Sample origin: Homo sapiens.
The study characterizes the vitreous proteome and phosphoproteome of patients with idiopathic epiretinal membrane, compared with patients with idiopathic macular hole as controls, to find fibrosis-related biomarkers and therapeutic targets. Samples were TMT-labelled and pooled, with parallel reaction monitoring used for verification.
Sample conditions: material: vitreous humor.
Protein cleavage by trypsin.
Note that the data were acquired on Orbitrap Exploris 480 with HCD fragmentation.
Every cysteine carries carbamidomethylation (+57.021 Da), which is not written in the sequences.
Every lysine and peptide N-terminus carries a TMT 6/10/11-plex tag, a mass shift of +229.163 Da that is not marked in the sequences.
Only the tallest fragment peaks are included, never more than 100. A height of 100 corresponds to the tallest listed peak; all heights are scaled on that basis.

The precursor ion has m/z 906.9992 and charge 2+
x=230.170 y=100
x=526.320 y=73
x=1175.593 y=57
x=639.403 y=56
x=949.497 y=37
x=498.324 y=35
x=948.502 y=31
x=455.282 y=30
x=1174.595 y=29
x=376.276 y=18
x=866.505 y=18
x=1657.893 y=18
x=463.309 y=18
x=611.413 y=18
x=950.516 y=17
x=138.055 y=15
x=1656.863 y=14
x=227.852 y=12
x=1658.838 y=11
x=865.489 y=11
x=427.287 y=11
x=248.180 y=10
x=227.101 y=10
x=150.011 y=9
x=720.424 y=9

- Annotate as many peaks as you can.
  376.276: y1, 463.309: y2, 948.502: y6, 1174.595: y8, 455.282: b2, 526.320: b3, 639.403: b4, 427.287: a2, 498.324: a3, 227.101: int. PE, 230.170: tag ion

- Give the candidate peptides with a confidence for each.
  PQALPEPMQESK
How sure: 99%
Could also be: none